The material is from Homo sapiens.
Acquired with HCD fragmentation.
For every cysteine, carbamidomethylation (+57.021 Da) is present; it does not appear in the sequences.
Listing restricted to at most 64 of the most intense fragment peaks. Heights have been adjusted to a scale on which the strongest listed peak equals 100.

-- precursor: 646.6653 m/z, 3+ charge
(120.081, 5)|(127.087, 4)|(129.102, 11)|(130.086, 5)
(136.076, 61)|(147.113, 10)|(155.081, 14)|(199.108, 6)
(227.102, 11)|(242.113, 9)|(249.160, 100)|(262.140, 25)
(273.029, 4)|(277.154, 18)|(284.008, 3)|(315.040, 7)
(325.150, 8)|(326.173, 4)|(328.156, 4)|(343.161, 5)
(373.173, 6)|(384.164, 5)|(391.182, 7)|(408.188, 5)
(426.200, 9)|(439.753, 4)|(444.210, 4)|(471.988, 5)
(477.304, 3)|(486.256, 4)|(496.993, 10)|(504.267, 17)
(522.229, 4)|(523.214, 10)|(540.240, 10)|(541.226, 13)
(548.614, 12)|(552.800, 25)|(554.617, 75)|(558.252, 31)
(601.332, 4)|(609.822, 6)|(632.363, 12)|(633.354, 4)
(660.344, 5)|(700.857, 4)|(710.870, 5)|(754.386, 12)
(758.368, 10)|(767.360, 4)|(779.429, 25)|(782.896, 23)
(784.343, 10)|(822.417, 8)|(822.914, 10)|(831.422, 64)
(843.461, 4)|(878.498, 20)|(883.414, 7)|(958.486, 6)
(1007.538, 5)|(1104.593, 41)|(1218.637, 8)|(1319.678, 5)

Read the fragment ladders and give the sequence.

With m/z 646.6653 and charge 3+, the precursor has a neutral mass of 1936.974 Da.

y ions: C-terminus first, starting mass water plus a proton (19.018):
y1 147.113: +128.095 = K
y2 262.140: +115.027 = D
y3 391.182: +129.042 = E
y4 504.267: +113.085 = L/I
y5 632.363: +128.096 = K
y6 779.429: +147.066 = F
y7 878.498: +99.069 = V
y8 1007.538: +129.040 = E
y9 1104.593: +97.055 = P
y10 1218.637: +114.044 = N
y11 1319.678: +101.041 = T
Gap from the last y ion to MH+: 618.30 = a gap, not read here

These singly charged ions give only part of the sequence: <gap 618.30>TNPEVFKLEDK. Mass does not tell L from I, so L stands for either.

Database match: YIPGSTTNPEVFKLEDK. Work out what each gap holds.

Gap 618.30 -> YIPGST (618.301)
Its calculated mass is 1936.978 Da, and the precursor gives 1936.974.

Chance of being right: 99%
Matched peaks:
147.113: y1+
262.140: y2+
391.182: y3+
504.267: y4+
632.363: y5+
779.429: y6+
878.498: y7+
439.753: y7++
1007.538: y8+
1104.593: y9+
552.800: y9++
1218.637: y10+
609.822: y10++
1319.678: y11+
660.344: y11++
710.870: y12++
754.386: y13++
782.896: y14++
831.422: y15++
554.617: y15+++
277.154: b2+
129.102: y1-H2O+
130.086: y1-NH3+
373.173: y3-H2O+
486.256: y4-H2O+
822.417: y15-H2O++
822.914: y15-NH3++
249.160: a2+
127.087: internal PG-CO
155.081: internal PG
199.108: internal PE-CO
227.102: internal PE
242.113: internal PGS
326.173: internal PEV
343.161: internal PGST
444.210: internal PGSTT
558.252: internal PGSTTN
601.332: internal PEVFK
120.081: imm. F
136.076: imm. Y